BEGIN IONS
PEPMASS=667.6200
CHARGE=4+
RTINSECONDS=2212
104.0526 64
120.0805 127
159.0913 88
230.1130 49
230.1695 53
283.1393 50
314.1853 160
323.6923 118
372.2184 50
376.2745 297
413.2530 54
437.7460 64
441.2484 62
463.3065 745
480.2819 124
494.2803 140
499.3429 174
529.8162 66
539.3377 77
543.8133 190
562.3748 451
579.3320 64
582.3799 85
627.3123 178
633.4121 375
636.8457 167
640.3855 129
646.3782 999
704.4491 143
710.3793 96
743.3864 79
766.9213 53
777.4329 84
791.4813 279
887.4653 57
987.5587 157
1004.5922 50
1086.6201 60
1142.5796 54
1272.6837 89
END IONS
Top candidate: [+229.1629]-VLGM[+15.9949]PPFVADFLMGGVSAAVSK[+229.1629] (0.99)
Modified residues: a TMT 6/10/11-plex tag on the N-terminus, oxidation on M4 and a TMT 6/10/11-plex tag on K22 | Mass error: -2.7 ppm | Share of listed intensity explained: 69% | Bond coverage: 12 of 21 | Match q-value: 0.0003 | Protein match: ADP/ATP translocase (CTHT_0015330, G0S1Y8) | Position in protein: 9-30 | Protein's organism: Chaetomium thermophilum | Order not shown by the fragments: V1-G3, P5-F7, A9-D10, F11-M13, G14-V16
Explained peaks: 104.05 = immonium M, 120.08 = immonium F, 230.11 = int(SAA), 230.17 = whole tag, 376.27 = y1+, 441.25 = int(PPFV), 463.31 = y2+, 499.34 = b3+, 562.37 = y3+, 582.38 = b4-CH4SO+, 627.31 = int(PPFVAD), 633.41 = y4+, 646.38 = b4+, 704.45 = y5+, 791.48 = y6+, 987.56 = b7+, 1004.59 = y9+, 1086.62 = b8+, 1272.68 = b10+

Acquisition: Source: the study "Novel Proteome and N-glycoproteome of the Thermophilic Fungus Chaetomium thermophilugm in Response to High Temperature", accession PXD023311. The sample was sourced from Thermochaetoides thermophila. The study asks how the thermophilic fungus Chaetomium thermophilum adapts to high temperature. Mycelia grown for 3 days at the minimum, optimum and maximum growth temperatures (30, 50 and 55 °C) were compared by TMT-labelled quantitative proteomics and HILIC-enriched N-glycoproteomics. Sample conditions: strain: CGMCC 3.17990; material: mycelium; medium: CCM medium; time: 3 days growth; temperature: 30, 50 and 55 °C mixed in one TMT set; fraction: 13. Proteolytic enzyme: trypsin. MS instrument: Q Exactive Plus | fragmentation: HCD.